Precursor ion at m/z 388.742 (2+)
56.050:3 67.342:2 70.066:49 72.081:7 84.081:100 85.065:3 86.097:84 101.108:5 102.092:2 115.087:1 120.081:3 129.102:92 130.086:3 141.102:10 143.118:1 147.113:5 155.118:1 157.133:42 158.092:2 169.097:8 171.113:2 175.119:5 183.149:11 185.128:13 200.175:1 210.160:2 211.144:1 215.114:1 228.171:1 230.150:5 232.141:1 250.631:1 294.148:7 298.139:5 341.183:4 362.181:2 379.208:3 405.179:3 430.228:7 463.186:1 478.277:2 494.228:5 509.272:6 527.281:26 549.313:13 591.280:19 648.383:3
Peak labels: y1 175.12; y2 232.14; y3 379.21; y4 478.28; y5 549.31; y6 648.38; b2 228.17; y1-NH3 158.09; y2-NH3 215.11; y3-NH3 362.18; b2-H2O 210.16; b2-NH3 211.14; a1 101.11; a2 200.18; V immonium 72.08; K-NH3 immonium 84.08; F immonium 120.08
Candidate sequences:
* KVAVFGR: probable
PTMs: none
Molecular formula: C36H61N11O8
Share of listed intensity explained: 27%
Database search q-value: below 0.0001
Protein's organism: Priestia megaterium
Residues the ladder does not order: none

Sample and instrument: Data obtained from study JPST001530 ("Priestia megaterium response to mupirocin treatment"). Organism of origin: Priestia megaterium NBRC 15308 = ATCC 14581. The proteins had been digested by trypsin. Data acquired on Q Exactive.